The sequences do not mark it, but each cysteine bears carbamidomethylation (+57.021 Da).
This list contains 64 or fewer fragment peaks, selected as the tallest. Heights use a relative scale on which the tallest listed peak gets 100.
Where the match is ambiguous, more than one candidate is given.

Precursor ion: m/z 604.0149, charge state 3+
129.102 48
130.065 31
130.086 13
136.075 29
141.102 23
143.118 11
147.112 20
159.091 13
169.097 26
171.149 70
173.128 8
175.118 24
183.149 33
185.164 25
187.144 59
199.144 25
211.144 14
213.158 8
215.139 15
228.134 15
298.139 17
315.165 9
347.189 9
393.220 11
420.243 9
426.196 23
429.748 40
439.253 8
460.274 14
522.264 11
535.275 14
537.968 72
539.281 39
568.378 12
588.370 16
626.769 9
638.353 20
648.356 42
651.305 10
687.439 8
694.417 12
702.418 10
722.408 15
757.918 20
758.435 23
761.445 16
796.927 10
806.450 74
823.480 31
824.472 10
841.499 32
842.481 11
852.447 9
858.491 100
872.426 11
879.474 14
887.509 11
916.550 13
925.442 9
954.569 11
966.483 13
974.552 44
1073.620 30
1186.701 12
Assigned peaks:
y1-H2O 129.102
y1-NH3 130.086
y1 147.112
a2 171.149
b2 199.144
int(PAE) 298.139
y3 347.189
int(PAEQ) 426.196
y4 460.274
y15³⁺ 537.968
int(PAEQL) 539.281
y5 588.370
int(PAEQLV) 638.353
y6 687.439
y13²⁺ 722.408
y14²⁺ 757.918
y15²⁺ 806.450
y8 887.509
y9 974.552
y10 1073.620
y11 1186.701
Top hit: VVPAEQLVSEAVKLAEK (high, 99%)
Modifications: none; Elemental formula: C81H140N20O26; Calculated monoisotopic mass: 1809.0248 Da; Error: -1.0 ppm; Intensity explained: 42%; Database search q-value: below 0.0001; Measured neutral mass: 1809.023 Da; Order not shown by the fragments: E5-Q6, E10-A11, A15-E16

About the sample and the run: The origin of the sample is Nasonia vitripennis. The peptides result from digestion with trypsin. Measured on Q Exactive HF.